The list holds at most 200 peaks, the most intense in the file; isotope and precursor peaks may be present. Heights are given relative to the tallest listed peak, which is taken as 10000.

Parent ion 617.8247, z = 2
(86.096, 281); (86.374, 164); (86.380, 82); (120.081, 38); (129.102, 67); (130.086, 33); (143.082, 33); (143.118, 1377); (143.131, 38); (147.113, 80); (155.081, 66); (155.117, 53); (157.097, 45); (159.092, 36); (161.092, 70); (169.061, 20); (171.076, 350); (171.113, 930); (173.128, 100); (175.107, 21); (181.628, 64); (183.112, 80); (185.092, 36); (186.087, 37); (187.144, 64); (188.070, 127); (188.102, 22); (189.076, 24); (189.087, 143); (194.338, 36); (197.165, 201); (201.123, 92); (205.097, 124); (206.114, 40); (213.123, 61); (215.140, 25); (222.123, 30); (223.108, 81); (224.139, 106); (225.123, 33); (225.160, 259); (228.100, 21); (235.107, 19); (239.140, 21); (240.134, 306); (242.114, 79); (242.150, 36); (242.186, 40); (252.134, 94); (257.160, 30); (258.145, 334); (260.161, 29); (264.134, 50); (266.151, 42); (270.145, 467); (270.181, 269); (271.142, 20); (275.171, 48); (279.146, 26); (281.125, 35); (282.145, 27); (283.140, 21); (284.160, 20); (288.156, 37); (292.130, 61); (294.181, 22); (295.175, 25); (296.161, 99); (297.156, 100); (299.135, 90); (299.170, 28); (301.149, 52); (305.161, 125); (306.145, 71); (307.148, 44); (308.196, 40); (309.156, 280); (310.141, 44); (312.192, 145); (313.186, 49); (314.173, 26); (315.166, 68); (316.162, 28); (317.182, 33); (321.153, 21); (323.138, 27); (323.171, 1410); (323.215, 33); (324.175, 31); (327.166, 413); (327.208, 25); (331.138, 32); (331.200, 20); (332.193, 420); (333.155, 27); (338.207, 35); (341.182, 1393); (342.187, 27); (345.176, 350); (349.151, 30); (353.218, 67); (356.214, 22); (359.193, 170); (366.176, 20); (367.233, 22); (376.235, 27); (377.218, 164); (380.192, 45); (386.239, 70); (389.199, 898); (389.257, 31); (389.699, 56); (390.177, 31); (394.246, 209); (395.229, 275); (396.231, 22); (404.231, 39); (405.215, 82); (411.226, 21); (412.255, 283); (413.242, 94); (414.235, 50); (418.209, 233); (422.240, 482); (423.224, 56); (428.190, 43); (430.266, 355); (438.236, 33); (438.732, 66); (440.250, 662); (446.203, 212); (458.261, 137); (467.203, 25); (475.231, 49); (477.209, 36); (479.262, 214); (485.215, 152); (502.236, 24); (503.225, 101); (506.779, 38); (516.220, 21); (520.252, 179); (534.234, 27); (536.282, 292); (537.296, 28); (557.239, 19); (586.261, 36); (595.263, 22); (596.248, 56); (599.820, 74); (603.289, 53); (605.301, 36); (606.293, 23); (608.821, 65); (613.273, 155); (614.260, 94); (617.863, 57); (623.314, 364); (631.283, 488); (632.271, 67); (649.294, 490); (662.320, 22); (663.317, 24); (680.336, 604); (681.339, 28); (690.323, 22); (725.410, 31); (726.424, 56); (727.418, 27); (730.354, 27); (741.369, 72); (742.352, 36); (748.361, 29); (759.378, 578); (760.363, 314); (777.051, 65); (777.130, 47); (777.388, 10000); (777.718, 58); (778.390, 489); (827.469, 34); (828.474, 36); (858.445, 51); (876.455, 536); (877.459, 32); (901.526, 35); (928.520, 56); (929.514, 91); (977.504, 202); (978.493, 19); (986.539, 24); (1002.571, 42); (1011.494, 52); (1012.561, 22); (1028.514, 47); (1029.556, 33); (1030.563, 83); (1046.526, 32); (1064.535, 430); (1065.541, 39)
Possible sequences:
* GISTVPGSGFGQK | 99%
Elemental formula: C54H87N15O18
Precursor mass error: -0.4 ppm
Cleavages seen: 11 of 12
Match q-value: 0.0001
Cleavage: one end was not made by the enzyme
Peak identities: 86.096 [L/I immonium]; 120.081 [F immonium]; 129.102 [y1-18]; 130.086 [y1-17]; 143.118 [a2]; 147.113 [y1]; 155.081 [int(PG)]; 161.092 [int(ST-28)]; 171.076 [int(ST-18)]; 171.113 [b2]; 173.128 [int(IS-28)]; 183.112 [int(IS-18)]; 186.087 [int(GQ)]; 189.087 [int(ST)]; 201.123 [int(IS)]; 205.097 [int(GF)]; 240.134 [b3-18]; 242.114 [int(PGS)]; 257.160 [y2-18]; 258.145 [b3]; 270.145 [int(STV-18)]; 275.171 [y2]; 288.156 [int(STV)]; 292.130 [int(SGF)]; 299.135 [int(PGSG)]; 315.166 [y3-17]; 331.200 [a4]; 332.193 [y3]; 333.155 [int(FGQ)]; 341.182 [b4-18]; 342.187 [b4-18 isotope]; 349.151 [int(GSGF)]; 359.193 [b4]; 380.192 [y8-18(2+)]; 389.199 [y8(2+)]; 389.699 [y8(2+) isotope]; 390.177 [int(GFGQ)]; 430.266 [a5]; 438.732 [y9(2+)]; 440.250 [b5-18]; 446.203 [int(PGSGF)]; 458.261 [b5]; 479.262 [y4]; 503.225 [int(PGSGFG)]; 536.282 [y5]; 605.301 [y6-18]; 606.293 [y6-17]; 608.821 [prec-18(2+)]; 623.314 [y6]; 662.320 [y7-18]; 680.336 [y7]; 681.339 [y7 isotope]; 759.378 [y8-18]; 760.363 [y8-17]; 777.388 [y8]; 778.390 [y8 isotope]; 858.445 [y9-18]; 876.455 [y9]; 877.459 [y9 isotope]; 977.504 [y10]; 1046.526 [y11-18]; 1064.535 [y11]; 1065.541 [y11 isotope]

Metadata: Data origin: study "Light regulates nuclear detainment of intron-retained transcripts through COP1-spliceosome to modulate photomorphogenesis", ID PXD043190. Species of origin: Arabidopsis thaliana. Experimental condition: genotype: DCS1 overexpression (YFP tag); treatment: immunoprecipitation bait DCS1 (YFP tag). Protease for the digest: trypsin. Fragment spectra were generated by HCD and measured on Orbitrap Fusion.